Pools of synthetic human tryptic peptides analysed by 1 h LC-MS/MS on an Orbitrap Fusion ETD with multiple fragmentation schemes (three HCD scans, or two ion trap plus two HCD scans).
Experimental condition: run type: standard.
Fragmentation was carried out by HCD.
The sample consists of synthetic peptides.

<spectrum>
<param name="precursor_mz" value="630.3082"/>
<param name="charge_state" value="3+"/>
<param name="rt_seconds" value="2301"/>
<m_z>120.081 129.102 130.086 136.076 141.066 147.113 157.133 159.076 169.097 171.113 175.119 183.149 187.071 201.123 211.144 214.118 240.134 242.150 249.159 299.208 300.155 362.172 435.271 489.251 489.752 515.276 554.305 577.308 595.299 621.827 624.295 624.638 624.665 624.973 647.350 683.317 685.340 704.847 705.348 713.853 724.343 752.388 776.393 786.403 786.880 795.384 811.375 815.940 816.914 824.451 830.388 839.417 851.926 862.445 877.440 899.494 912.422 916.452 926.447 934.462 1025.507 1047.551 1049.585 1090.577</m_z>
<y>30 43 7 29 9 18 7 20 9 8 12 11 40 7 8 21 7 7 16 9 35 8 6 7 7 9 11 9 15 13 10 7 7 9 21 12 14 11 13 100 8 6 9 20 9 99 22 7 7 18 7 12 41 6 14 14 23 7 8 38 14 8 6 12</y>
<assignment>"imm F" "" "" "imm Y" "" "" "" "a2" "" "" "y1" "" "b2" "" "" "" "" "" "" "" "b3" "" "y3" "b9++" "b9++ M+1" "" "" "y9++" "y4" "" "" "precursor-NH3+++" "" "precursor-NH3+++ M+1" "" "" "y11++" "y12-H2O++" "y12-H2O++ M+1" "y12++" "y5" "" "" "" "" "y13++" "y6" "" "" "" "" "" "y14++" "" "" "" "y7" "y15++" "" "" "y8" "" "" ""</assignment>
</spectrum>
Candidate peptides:
1) GELYGSEKLTSEC[Carbamidomethyl]IFR	99%
Modifications: carbamidomethylation on C13; Error: -0.5 ppm; Explained intensity: 55%; Neutral mass: 1887.903 Da; Order not shown by the fragments: S6-E7, I14-F15